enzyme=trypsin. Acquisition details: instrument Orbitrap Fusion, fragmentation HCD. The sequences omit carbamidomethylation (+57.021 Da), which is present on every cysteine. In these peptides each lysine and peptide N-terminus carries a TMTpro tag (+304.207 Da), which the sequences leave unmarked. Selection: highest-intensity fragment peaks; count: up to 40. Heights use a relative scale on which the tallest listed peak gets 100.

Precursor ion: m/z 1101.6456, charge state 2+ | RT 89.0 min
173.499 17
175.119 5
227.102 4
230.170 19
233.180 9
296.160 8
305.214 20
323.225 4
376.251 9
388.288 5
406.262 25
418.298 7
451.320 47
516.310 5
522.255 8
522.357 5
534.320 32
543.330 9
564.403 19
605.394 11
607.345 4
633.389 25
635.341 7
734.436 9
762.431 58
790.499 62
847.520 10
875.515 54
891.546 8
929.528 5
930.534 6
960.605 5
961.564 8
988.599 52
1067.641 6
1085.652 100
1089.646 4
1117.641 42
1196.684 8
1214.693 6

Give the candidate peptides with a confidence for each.
#1 TQVELLEPPTPELK - 0.99

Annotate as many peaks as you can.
{"451.320": "y1", "564.403": "y2", "790.499": "y4", "891.546": "y5", "1085.652": "y7", "543.330": "y7 2+", "406.262": "b1", "534.320": "b2", "633.389": "b3", "762.431": "b4", "875.515": "b5", "988.599": "b6", "1117.641": "b7", "1214.693": "b8", "1067.641": "y7-H2O", "516.310": "b2-H2O", "1196.684": "b8-H2O", "605.394": "a3", "734.436": "a4", "847.520": "a5", "960.605": "a6", "1089.646": "a7", "227.102": "EP internal", "296.160": "PPT internal", "522.255": "PPTPE internal", "635.341": "PPTPEL internal", "305.214": "tag ion"}